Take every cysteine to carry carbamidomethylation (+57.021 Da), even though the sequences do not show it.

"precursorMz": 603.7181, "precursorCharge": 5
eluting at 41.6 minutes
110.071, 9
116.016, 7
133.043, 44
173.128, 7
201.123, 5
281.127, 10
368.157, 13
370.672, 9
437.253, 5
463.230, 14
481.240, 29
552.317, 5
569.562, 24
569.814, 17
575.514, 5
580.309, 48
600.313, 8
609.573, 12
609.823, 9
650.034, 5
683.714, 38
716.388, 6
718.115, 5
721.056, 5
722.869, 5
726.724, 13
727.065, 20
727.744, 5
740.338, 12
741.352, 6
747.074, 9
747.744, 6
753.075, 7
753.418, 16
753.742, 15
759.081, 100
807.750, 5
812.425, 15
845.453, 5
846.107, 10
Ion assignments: 650.034 y(17)^3+ | 683.714 y(18)^3+ | 726.724 y(19)^3+ | 759.081 y(20)^3+ | 812.425 y(21)^3+ | 845.453 y(22)^3+ | 281.127 b(2) | 368.157 b(3) | 481.240 b(4) | 580.309 b(5) | 740.338 b(6) | 370.672 b(6)^2+ | 846.107 b(22)^3+ | 463.230 b(4)-H2O | 552.317 a(5) | 600.313 p-NH3^5+ | 173.128 internal SL-CO | 201.123 internal SL | 437.253 internal HSLV | 110.071 imm H | 133.043 imm C(cam) | 727.065 y(19)^3+ iso1
Rank 1: (ac)-THSLVCPETVSRVSSVLNRNTRQFGK
Chance of being right: 90%
Competing matches: none close
Mass error: +0.8 ppm
Share of listed intensity explained: 72%
Bond coverage: 9 of 25
Protein match: Nuclear receptor 2C2-associated protein (NR2C2AP, Q86WQ0)
Location: 2-27
Measured neutral mass: 3013.554 Da
Order taken from the database: T1-H2, V10-R22, Q23-K26

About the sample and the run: The sample originates from Homo sapiens. The proteins had been digested by trypsin. Fragmentation used: HCD.